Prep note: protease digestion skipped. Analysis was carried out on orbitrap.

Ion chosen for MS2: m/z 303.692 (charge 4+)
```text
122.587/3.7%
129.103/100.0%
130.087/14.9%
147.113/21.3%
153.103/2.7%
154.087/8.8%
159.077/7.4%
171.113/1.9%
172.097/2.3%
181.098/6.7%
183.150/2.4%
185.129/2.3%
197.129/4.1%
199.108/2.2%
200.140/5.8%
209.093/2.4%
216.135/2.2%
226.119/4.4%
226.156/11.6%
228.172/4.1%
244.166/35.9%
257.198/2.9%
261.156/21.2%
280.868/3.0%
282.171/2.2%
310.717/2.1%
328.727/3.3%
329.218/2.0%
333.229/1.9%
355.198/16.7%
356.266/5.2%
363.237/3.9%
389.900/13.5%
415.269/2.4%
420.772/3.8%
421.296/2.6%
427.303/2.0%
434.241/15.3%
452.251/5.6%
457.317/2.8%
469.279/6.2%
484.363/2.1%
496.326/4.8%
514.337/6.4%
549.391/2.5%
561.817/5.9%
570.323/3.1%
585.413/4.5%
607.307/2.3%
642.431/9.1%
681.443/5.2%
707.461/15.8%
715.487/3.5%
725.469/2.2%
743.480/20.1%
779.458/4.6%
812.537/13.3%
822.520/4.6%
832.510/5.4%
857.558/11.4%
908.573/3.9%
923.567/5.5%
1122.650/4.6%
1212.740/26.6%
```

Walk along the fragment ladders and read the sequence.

Precursor m/z = 303.692, charge = 4+, neutral mass = 1210.739 Da.

With water plus a proton (19.018) as the starting point, the y ladder from the C-terminus reads:
y1 147.113: +128.095 = K
y2 244.166: +97.053 = P
y4 469.279: +225.113 = a gap (could be P + Q, in either order)
y5 570.323: +101.044 = T
Subtracting the last y ion from MH+: 641.42 = a gap, left open

b series, read from the N-terminus, starting from a proton (1.007):
b2 159.077: +158.070 = a gap (could be A + S, or G + T, in either order)
b4 415.269: +256.192 = tentatively K + K
b5 514.337: +99.068 = V
b6 642.431: +128.094 = K
b7 743.480: +101.049 = T

That gives {158.070}{256.192}VKT{225.113}PK; these steps do not settle the rest.

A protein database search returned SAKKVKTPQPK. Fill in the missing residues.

158.070 Da is SA, whose residues add up to 158.069.
256.192 Da is KK, whose residues add up to 256.190.
225.113 Da is PQ, whose residues add up to 225.111.
The peptide's calculated mass is 1210.740 Da.

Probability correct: 99%
Explained peaks: 122.587 y2++; 129.103 y1-H2O; 130.087 y1-NH3; 147.113 y1; 159.077 b2; 226.156 y2-H2O; 244.166 y2; 329.218 internal VKT; 355.198 y3-NH3; 356.266 internal KKV; 363.237 b7-H2O++; 415.269 b4; 420.772 b8++; 427.303 internal AKKV; 452.251 y4-NH3; 457.317 internal KVKT; 469.279 y4; 484.363 internal KKVK; 496.326 b5-H2O; 514.337 b5; 570.323 y5; 642.431 b6; 715.487 a7; 725.469 b7-H2O; 743.480 b7; 822.520 b8-H2O